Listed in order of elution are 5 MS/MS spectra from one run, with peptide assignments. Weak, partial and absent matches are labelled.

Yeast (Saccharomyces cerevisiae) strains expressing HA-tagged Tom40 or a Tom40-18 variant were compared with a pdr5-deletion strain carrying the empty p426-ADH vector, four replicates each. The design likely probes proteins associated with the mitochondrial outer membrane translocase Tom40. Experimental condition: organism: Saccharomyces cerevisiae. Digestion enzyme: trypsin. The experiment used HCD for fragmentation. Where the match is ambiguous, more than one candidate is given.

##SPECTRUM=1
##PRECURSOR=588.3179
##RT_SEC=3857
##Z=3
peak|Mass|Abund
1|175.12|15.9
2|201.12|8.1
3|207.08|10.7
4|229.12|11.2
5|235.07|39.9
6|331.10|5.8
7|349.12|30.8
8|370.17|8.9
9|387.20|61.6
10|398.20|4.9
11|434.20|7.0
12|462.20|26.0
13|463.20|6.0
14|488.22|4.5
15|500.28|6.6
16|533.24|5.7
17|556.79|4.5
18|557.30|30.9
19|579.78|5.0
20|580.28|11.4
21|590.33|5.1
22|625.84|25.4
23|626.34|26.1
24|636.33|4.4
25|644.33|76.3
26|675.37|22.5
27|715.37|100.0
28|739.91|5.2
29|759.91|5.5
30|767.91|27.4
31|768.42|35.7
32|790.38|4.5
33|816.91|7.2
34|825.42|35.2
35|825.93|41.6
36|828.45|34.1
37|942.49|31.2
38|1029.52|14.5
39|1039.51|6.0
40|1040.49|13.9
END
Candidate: IN(+0.98)GQVAERPQHLIMR
Confidence: very likely, 90%
Fragment matches:
- y1, 175.12
- y9^2, 590.33
- y10^2, 625.84
- y11^2, 675.37
- y13^2, 767.91
- y14^2, 825.42
- b2, 229.12
- y14-17^2, 816.91
- a2, 201.12
- y10^2 13C, 626.34
- y13^2 13C, 768.42
- y14^2 13C, 825.93

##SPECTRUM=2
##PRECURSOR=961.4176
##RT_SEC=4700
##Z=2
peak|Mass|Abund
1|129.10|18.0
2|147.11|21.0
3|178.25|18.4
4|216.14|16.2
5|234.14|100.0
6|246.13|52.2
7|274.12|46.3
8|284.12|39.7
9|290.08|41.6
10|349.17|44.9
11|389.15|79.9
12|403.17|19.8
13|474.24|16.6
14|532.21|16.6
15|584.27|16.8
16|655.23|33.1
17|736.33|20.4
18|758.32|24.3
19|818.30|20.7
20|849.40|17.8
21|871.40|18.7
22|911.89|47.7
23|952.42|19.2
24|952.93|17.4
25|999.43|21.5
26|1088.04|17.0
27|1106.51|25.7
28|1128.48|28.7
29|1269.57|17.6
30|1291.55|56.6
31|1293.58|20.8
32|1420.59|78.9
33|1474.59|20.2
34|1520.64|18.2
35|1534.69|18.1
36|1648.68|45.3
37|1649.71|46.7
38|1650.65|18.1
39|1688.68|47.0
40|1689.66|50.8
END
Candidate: VC(+71.04)DIEYEQLC(+71.04)NVDSK, carrying a sodium ion in place of a proton (+21.982 Da) at an undetermined site
Confidence: toss-up, 40%
Fragment matches:
- y1, 147.11
- y2, 234.14
- y3, 349.17
- y6, 736.33
- y7, 849.40
- y9, 1106.51
- y10, 1269.57
- y11, 1420.59
- y14^2, 911.89
- b2, 274.12
- b3, 389.15
- b11, 1474.59
- b13, 1688.68
- y1-18, 129.10
- y2-18, 216.14
- a2, 246.13
- internal C[+71.0371]D, 290.08
- internal C[+71.0371]DI, 403.17

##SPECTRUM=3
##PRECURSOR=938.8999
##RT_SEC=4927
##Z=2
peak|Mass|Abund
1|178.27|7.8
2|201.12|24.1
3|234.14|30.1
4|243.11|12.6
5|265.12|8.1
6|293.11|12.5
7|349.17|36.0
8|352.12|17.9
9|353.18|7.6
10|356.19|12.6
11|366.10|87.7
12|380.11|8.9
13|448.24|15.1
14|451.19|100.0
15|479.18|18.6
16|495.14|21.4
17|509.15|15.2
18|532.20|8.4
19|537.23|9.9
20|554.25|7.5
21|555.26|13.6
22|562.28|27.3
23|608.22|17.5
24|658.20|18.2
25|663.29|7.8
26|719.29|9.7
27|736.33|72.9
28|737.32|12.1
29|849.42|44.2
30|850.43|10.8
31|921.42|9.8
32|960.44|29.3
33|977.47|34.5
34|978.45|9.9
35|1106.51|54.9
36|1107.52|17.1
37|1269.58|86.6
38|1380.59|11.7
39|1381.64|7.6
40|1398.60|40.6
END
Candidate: VC[+47.9847]DIEYEQLC[+71.0371]NVDSK
Confidence: toss-up, 40%
Fragment matches:
- y2, 234.14
- y3, 349.17
- y4, 448.24
- y5, 562.28
- y6, 736.33
- y7, 849.42
- y8, 977.47
- y9, 1106.51
- y10, 1269.58
- y11, 1398.60
- b3, 366.10
- b4, 479.18
- b5, 608.22
- y8-17, 960.44
- y11-18, 1380.59
- a4, 451.19
- internal EY-28, 265.12
- internal EY, 293.11
- internal C[+47.9847]DI, 380.11
- internal C[+47.9847]DIE, 509.15

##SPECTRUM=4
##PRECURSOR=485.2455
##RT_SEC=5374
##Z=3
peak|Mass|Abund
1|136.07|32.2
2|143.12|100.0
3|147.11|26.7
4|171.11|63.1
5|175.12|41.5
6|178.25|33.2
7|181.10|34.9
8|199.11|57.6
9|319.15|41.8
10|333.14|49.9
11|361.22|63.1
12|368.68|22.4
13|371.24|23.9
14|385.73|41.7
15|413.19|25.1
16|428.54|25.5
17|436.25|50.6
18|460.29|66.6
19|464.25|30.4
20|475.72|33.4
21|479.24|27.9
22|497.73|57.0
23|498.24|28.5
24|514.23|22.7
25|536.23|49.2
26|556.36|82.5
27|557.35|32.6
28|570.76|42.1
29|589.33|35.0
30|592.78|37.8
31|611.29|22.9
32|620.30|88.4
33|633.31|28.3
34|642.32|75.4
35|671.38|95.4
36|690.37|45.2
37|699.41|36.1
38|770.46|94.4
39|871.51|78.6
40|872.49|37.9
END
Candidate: GIVLDEVTEVSVR and a calcium ion in place of two protons (+37.947 Da), position not fixed by the fragments
Confidence: very likely, 90%
Fragment matches:
- y1, 175.12
- y3, 361.22
- y4, 460.29
- y5, 589.33
- y6, 690.37
- y10^2, 592.78
- y11^2, 642.32
- y11^3, 428.54
- b2, 171.11
- b5, 536.23
- y11-18^2, 633.31
- a2, 143.12
- precursor-18^3, 479.24

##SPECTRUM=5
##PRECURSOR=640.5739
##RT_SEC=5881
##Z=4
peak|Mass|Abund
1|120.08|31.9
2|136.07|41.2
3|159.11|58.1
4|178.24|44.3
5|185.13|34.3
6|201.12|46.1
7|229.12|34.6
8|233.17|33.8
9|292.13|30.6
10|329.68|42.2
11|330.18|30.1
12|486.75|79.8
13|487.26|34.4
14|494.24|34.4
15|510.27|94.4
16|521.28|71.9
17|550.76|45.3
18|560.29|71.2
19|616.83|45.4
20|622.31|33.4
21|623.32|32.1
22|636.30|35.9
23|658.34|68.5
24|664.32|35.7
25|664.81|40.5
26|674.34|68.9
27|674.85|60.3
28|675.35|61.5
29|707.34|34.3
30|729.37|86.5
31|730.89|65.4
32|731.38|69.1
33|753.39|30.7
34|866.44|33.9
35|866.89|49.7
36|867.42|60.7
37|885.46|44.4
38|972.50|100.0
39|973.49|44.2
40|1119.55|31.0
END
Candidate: (+27.99)-LKDNHATYQLDLFSGVAHGFAAR
Confidence: likely, 80%
Fragment matches:
- y5, 521.28
- y6, 658.34
- y6^2, 329.68
- y7, 729.37
- y9, 885.46
- y10, 972.50
- y10^2, 486.75
- y11, 1119.55
- y11^2, 560.29
- y12^2, 616.83
- y13^2, 674.34
- y14^2, 730.89
- b5, 636.30
- b6, 707.34
- b11^2, 664.32
- y16-18^2, 867.42
- internal LD-28, 201.12
- internal LD, 229.12
- internal YQ, 292.13
- imm. F, 120.08
- imm. Y, 136.07